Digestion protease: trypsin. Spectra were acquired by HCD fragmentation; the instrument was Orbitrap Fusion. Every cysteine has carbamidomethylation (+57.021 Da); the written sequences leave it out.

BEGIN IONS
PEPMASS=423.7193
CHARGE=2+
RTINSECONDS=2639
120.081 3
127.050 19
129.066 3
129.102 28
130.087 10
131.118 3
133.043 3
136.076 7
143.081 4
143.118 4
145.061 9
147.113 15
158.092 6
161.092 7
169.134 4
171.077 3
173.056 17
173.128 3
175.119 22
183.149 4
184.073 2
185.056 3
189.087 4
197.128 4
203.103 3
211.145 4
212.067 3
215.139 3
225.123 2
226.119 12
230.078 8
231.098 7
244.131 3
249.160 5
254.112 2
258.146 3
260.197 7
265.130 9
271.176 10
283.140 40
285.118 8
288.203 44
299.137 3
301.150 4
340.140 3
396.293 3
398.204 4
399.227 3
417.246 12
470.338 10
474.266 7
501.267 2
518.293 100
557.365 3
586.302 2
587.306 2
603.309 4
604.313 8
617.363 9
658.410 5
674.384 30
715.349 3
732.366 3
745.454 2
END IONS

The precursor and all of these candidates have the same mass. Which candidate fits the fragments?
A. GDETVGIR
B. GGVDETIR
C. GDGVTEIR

C: GDGVTEIR. b and y ions that find a matching peak: 4 for A, 3 for B and 8 for C.

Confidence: 0.99
Peaks accounted for: [(145.061, "a2"), (158.092, "y1-NH3"), (173.056, "b2"), (175.119, "y1"), (203.103, "internal-TE-CO"), (212.067, "b3-H2O"), (230.078, "b3"), (231.098, "internal-TE"), (258.146, "internal-GVT"), (271.176, "y2-NH3"), (288.203, "y2"), (417.246, "y3"), (501.267, "y4-NH3"), (518.293, "y4"), (617.363, "y5"), (674.384, "y6")]